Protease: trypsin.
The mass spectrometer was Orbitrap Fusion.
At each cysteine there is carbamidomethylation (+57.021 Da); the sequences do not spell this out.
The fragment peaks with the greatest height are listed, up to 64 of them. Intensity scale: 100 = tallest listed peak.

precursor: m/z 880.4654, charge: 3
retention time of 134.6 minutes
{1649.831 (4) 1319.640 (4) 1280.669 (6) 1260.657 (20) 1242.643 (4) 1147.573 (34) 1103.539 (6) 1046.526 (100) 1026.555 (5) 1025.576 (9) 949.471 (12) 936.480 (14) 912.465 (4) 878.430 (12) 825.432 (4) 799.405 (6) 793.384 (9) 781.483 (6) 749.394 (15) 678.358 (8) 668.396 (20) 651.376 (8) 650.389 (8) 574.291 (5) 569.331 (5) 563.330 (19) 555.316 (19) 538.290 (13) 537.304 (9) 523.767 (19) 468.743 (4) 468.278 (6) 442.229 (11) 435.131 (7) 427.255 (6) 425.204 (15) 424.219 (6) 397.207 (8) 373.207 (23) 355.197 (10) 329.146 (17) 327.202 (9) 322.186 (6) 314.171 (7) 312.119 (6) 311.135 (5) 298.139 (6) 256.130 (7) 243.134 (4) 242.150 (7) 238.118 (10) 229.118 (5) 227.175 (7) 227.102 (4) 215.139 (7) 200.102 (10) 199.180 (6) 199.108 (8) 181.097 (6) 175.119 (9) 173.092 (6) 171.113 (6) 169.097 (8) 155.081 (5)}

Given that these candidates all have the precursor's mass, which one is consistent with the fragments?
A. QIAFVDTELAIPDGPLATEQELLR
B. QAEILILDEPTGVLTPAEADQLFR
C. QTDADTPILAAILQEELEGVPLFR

The answer is QAEILILDEPTGVLTPAEADQLFR, option B. Number of matched b and y ions: 2 for A, 19 for B and 2 for C.

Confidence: secure, 99%
Fragment assignments: 169.097 -> int(PA), 171.113 -> int(PT-CO), 175.119 -> y1, 181.097 -> int(PT-H2O), 199.108 -> int(PT), 199.180 -> int(IL-CO), 200.102 -> b2, 215.139 -> int(LT), 227.102 -> int(EP), 227.175 -> int(IL), 229.118 -> int(LD), 238.118 -> int(PTG-H2O), 242.150 -> int(QL), 243.134 -> int(EI), 256.130 -> int(PTG), 298.139 -> int(PAE), 311.135 -> b3-H2O, 312.119 -> b3-NH3, 314.171 -> int(AEI), 322.186 -> y2, 329.146 -> b3, 355.197 -> int(PTGV), 424.219 -> b4-H2O, 425.204 -> b4-NH3, 427.255 -> int(AEIL), 442.229 -> b4, 523.767 -> y9²⁺, 537.304 -> b5-H2O, 538.290 -> b5-NH3, 555.316 -> b5, 563.330 -> y4, 569.331 -> int(PTGVLT), 574.291 -> y10²⁺, 650.389 -> b6-H2O, 651.376 -> b6-NH3, 668.396 -> b6, 678.358 -> y5, 749.394 -> y6, 781.483 -> b7, 878.430 -> y7, 949.471 -> y8, 1046.526 -> y9, 1147.573 -> y10, 1242.643 -> y11-H2O, 1260.657 -> y11, 1280.669 -> b12